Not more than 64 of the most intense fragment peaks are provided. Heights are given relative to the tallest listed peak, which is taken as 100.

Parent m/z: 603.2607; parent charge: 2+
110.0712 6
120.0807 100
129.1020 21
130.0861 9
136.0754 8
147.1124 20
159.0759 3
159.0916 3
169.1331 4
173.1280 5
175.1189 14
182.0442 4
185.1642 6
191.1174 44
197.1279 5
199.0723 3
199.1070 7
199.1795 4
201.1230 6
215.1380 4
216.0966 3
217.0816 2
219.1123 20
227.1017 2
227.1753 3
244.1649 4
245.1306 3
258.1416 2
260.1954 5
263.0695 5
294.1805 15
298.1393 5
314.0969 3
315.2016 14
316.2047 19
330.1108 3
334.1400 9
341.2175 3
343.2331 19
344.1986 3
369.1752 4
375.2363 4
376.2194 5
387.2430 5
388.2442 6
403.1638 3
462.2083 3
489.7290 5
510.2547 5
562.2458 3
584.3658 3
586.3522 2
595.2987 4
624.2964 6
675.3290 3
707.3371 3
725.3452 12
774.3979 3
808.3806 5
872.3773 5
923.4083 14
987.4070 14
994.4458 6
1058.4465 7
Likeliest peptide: FADM[Oxidation]TNSEFK
Estimated probability: 99%
Also possible: -
Modifications: oxidation on M4
Precursor error: -0.2 ppm
Backbone bonds with an ion: 8 of 9
Order taken from the database: S7-E8
Interpreted peaks: F immonium (120.0807), a_2 (191.1174), y_1-H2O (129.1020), y_1 (147.1124), b_2 (219.1123), y_2 (294.1805), y_8 (987.4070), y_8-CH4SO (923.4083), y_6 (725.3452), y_1-NH3 (130.0861), b_3 (334.1400), y_9 (1058.4465), y_9-CH4SO (994.4458), y_5 (624.2964), y_4 (510.2547), y_7 (872.3773), y_7-CH4SO (808.3806), internal-DM[Oxidation] (263.0695), internal-TN (216.0966), y_6-H2O (707.3371), internal-SE-H2O (199.0723), internal-SE (217.0816)

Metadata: Sample species: Arabidopsis thaliana. Experimental condition: material: anthers; time: flower stage 12-15; genotype: QQS overexpression (35S:QQS-Flag); extract: anti-FLAG immunoprecipitation. The digesting enzyme was trypsin. Fragmentation was carried out by HCD, with LTQ as the instrument.